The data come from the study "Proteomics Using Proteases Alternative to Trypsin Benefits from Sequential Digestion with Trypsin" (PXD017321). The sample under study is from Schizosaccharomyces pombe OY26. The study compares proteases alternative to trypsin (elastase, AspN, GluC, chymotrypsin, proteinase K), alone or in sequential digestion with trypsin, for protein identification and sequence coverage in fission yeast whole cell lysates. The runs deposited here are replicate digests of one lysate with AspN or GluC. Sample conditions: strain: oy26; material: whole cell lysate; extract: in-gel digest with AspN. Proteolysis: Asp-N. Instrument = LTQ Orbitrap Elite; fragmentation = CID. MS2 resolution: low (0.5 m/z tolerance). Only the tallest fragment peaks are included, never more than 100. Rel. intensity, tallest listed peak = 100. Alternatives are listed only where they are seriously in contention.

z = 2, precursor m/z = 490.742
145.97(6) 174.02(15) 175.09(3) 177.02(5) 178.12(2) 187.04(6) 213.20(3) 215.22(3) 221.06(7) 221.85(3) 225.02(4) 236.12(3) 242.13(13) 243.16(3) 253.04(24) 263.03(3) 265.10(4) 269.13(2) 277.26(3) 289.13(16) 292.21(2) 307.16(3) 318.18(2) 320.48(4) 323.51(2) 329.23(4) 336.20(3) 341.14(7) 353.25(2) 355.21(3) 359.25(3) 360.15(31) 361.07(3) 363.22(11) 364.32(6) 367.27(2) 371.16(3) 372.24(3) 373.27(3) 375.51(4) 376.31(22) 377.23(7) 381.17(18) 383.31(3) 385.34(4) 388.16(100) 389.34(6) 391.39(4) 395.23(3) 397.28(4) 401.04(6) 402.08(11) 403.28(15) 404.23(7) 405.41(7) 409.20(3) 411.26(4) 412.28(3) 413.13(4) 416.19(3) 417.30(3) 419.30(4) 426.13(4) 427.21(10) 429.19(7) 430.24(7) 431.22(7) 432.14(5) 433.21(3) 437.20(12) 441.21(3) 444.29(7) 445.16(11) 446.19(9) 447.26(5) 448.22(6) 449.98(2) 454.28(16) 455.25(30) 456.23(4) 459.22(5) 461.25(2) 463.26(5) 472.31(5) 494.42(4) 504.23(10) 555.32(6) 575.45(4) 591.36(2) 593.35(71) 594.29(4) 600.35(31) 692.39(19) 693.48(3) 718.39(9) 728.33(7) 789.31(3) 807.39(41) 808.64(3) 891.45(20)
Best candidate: [Acetyl]-MDVVLQYA (almost certain, 99%)
Modified residues: acetylation on the N-terminus | Molecular formula: C44H69N9O14S | Protein: Delta(7)-sterol 5(6)-desaturase erg32 (erg32, O13666) | Residues: 1-8 | Organism: Schizosaccharomyces pombe | Measured neutral mass: 979.469 Da | Residues whose order the peaks leave open: V4-L5
Peaks accounted for: b3 = 388.16 | y5 = 593.35 | y7 = 807.39 | a3 = 360.15 | b5 = 600.35 | y2 = 253.04 | b7 = 891.45 | y6 = 692.39 | y3 = 381.17 | b2 = 289.13 | b1 = 174.02 | y3-H2O = 363.22 | b6 = 728.33 | b3 13C = 389.34 | y5 13C = 594.29 | y6 13C = 693.48